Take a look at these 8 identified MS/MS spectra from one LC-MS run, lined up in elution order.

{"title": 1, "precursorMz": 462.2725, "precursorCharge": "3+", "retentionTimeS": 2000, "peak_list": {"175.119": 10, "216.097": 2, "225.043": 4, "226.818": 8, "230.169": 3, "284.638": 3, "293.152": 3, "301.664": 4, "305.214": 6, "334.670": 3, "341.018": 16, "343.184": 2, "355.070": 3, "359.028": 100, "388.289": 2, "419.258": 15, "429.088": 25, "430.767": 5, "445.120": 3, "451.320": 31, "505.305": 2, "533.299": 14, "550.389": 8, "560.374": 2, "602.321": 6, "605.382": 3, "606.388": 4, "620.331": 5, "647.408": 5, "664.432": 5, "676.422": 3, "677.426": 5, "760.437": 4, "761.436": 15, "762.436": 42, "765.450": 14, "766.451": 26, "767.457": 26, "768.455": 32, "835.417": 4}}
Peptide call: [TMTpro]-NNSTNVK[TMTpro], probability 99%
Mods: a TMTpro tag on the N-terminus and a TMTpro tag on K7 | Theoretical neutral mass: 1383.7967 Da | Precursor error: -0.8 ppm | Bond coverage: 6 of 6
Fragment ions: [(451.320, "y1"), (419.258, "b1"), (533.299, "b2"), (550.389, "y2"), (305.214, "cleaved tag"), (602.321, "b3-H2O"), (664.432, "y3"), (647.408, "y3-NH3"), (620.331, "b3"), (835.417, "b5"), (505.305, "a2")]

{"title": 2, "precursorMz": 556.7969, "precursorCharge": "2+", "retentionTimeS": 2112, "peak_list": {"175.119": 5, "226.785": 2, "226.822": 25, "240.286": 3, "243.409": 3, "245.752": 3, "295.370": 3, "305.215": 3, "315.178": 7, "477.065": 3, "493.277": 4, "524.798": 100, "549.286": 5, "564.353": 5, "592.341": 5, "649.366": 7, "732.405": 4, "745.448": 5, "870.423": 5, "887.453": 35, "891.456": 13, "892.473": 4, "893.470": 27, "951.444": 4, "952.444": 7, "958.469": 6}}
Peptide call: [TMTpro]-GMVGM[Oxidation]AAR, probability 90%
Mods: a TMTpro tag on the N-terminus and oxidation on M5 | Theoretical neutral mass: 1111.5803 Da | Precursor error: -0.9 ppm | Bond coverage: 4 of 7
Fragment ions: [(524.798, "prec-CH4SO(2+)"), (649.366, "b4"), (592.341, "b3"), (564.353, "a3"), (175.119, "y1"), (493.277, "b2"), (732.405, "b5-CH4SO"), (305.215, "cleaved tag")]

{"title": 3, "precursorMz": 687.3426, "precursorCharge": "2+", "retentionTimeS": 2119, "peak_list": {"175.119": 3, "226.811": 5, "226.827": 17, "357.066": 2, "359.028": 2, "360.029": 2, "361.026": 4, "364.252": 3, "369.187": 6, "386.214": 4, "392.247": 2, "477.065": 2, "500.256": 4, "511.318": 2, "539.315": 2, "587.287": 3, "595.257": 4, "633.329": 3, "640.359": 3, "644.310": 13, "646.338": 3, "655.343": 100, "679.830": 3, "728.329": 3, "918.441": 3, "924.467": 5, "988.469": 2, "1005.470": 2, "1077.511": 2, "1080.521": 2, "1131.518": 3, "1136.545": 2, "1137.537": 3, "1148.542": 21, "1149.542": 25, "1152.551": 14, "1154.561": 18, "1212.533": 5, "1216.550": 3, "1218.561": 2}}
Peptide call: [TMTpro]-SFTM[Oxidation]SNPNR, probability 90%
Mods: a TMTpro tag on the N-terminus and oxidation on M4 | Theoretical neutral mass: 1372.6730 Da | Precursor error: -1.7 ppm | Bond coverage: 7 of 8
Fragment ions: [(655.343, "prec-CH4SO(2+)"), (369.187, "y3-NH3"), (924.467, "b6-CH4SO"), (386.214, "y3"), (500.256, "y4"), (175.119, "y1"), (364.252, "a1"), (587.287, "y5"), (918.441, "y8-CH4SO"), (640.359, "b3"), (392.247, "b1"), (539.315, "b2"), (988.469, "b6"), (511.318, "a2")]

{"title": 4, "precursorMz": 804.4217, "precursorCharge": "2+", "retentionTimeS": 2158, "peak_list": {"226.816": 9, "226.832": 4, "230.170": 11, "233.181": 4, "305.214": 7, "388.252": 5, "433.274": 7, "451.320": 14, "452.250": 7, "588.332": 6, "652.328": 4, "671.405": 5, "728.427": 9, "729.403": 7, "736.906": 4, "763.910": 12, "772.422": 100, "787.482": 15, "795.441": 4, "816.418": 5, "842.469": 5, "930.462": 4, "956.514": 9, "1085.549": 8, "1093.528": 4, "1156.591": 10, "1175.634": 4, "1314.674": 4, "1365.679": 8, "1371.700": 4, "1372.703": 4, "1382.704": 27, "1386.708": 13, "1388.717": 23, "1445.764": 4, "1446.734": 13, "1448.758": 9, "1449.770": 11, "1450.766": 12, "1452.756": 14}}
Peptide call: [TMTpro]-M[Oxidation]AENNGGYK[TMTpro], probability 99%
Mods: a TMTpro tag on the N-terminus, oxidation on M1 and a TMTpro tag on K9 | Theoretical neutral mass: 1606.8270 Da | Precursor error: +1.1 ppm | Bond coverage: 7 of 8
Fragment ions: [(772.422, "prec-CH4SO(2+)"), (451.320, "y1"), (1156.591, "y8"), (728.427, "y4"), (956.514, "y6"), (1085.549, "y7"), (452.250, "b1"), (305.214, "cleaved tag"), (588.332, "b3-CH4SO"), (842.469, "y5"), (816.418, "b5-CH4SO"), (671.405, "y3"), (1093.528, "b8-CH4SO"), (930.462, "b7-CH4SO"), (652.328, "b3")]

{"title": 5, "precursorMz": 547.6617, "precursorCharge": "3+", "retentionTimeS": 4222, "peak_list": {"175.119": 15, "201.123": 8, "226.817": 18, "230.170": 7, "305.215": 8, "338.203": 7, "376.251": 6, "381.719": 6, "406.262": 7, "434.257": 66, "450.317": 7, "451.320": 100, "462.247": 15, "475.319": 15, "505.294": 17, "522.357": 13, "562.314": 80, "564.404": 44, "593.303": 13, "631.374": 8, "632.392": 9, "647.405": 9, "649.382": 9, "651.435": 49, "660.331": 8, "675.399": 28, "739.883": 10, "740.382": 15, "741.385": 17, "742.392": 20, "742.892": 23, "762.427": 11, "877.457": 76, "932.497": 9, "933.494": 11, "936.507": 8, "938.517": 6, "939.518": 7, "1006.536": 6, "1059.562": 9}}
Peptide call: [TMTpro]-EAGLSDLSLK[TMTpro], probability 99%
Mods: a TMTpro tag on the N-terminus and a TMTpro tag on K10 | Theoretical neutral mass: 1639.9642 Da | Precursor error: -0.6 ppm | Bond coverage: 9 of 9
Fragment ions: [(451.320, "y1"), (562.314, "b3"), (877.457, "b6"), (434.257, "b1"), (651.435, "y3"), (564.404, "y2"), (675.399, "b4"), (505.294, "b2"), (762.427, "b5"), (647.405, "a4"), (1059.562, "b8-H2O"), (305.215, "cleaved tag"), (201.123, "int. LS"), (406.262, "a1")]

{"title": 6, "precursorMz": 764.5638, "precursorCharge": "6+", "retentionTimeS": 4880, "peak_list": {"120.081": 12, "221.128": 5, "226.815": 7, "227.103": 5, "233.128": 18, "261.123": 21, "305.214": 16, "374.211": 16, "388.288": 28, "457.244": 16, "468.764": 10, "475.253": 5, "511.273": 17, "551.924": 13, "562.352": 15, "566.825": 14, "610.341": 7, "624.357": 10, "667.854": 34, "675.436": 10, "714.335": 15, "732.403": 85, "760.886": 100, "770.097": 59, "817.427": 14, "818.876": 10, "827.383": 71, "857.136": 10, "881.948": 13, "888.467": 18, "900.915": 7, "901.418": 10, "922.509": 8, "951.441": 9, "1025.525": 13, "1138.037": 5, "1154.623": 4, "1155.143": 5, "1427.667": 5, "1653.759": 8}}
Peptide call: [TMTpro]-DRFNVPVSDADIEK[TMTpro]LPYITFPEGSEEHTYLHAQR, probability 99%
Mods: a TMTpro tag on the N-terminus and a TMTpro tag on K14 | Theoretical neutral mass: 4581.3425 Da | Precursor error: -0.7 ppm | Bond coverage: 18 of 33
Fragment ions: [(760.886, "b11(2+)"), (732.403, "b14(3+)"), (827.383, "y14(2+)"), (770.097, "b15(3+)"), (667.854, "b9(2+)"), (261.123, "int. PY"), (888.467, "y7"), (233.128, "int. PY-CO"), (511.273, "y4"), (305.214, "cleaved tag"), (374.211, "y3"), (562.352, "int. EK[TMTpro]"), (714.335, "y12(2+)"), (817.427, "b12(2+)"), (566.825, "b7(2+)"), (1025.525, "y8"), (881.948, "b13(2+)"), (551.924, "y14(3+)"), (120.081, "immonium F"), (468.764, "b5(2+)"), (624.357, "y5"), (818.876, "y14-NH3(2+)"), (901.418, "y15(2+) isotope"), (675.436, "int. IEK[TMTpro]"), (951.441, "y16(2+)"), (1653.759, "y14"), (900.915, "y15(2+)"), (610.341, "b8(2+)"), (1138.037, "y19(2+)"), (227.103, "int. PE"), (1427.667, "y12"), (475.253, "int. PYIT")]

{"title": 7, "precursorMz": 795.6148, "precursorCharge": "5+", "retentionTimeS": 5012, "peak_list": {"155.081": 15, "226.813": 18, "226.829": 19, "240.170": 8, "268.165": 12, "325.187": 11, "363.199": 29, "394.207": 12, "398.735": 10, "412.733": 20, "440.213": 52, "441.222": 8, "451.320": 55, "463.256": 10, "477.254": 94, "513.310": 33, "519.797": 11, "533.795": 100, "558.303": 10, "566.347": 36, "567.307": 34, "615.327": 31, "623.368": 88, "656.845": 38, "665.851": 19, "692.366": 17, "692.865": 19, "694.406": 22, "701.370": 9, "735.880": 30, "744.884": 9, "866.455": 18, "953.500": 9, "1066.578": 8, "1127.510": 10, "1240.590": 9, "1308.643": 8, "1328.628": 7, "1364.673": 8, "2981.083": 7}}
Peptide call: [TMTpro]-AHPDVELYTASIDQGLNEHGYIIPGLGDAGDK[TMTpro], probability 99%
Mods: a TMTpro tag on the N-terminus and a TMTpro tag on K32 | Theoretical neutral mass: 3973.0355 Da | Precursor error: +0.5 ppm | Bond coverage: 16 of 31
Fragment ions: [(533.795, "b7(2+)"), (477.254, "b6(2+)"), (623.368, "y3"), (451.320, "y1"), (440.213, "int. PGLGD"), (656.845, "b9-H2O(2+)"), (566.347, "y2"), (567.307, "y9(2+)"), (513.310, "b2"), (615.327, "b8(2+)"), (735.880, "b11-H2O(2+)"), (363.199, "b4(2+)"), (694.406, "y4"), (412.733, "b5(2+)"), (692.865, "b10-H2O(2+) isotope"), (665.851, "b9(2+)"), (866.455, "y6"), (692.366, "b10-H2O(2+)"), (155.081, "int. PG"), (268.165, "int. IPG"), (325.187, "int. PGLG"), (558.303, "y9-H2O(2+)"), (744.884, "b11(2+)"), (701.370, "b10(2+)"), (953.500, "b6"), (1066.578, "b7"), (1364.673, "b22(2+)")]

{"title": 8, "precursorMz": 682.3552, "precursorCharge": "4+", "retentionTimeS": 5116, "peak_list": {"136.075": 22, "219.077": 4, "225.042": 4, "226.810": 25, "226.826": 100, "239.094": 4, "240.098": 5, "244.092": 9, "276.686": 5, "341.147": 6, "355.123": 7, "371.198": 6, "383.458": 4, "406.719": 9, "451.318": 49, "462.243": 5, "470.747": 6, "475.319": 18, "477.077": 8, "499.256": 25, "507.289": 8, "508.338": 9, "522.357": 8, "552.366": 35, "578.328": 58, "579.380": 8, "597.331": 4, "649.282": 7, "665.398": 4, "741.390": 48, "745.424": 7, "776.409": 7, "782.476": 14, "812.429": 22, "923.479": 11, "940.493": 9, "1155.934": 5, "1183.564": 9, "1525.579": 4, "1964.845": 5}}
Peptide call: [TMTpro]-AMAYAQGADYLEQDLVMTK[TMTpro], probability 99%
Mods: a TMTpro tag on the N-terminus and a TMTpro tag on K19 | Theoretical neutral mass: 2725.3952 Da | Precursor error: -1.3 ppm | Bond coverage: 9 of 18
Fragment ions: [(578.328, "b3"), (451.318, "y1"), (741.390, "b4"), (552.366, "y2"), (812.429, "b5"), (136.075, "immonium Y"), (782.476, "y4"), (244.092, "int. QD"), (940.493, "b6"), (1183.564, "b9"), (507.289, "b2"), (276.686, "y2(2+)"), (665.398, "y3-H2O")]

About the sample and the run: Digestion protease: trypsin. Spectrometer: Orbitrap Fusion Lumos.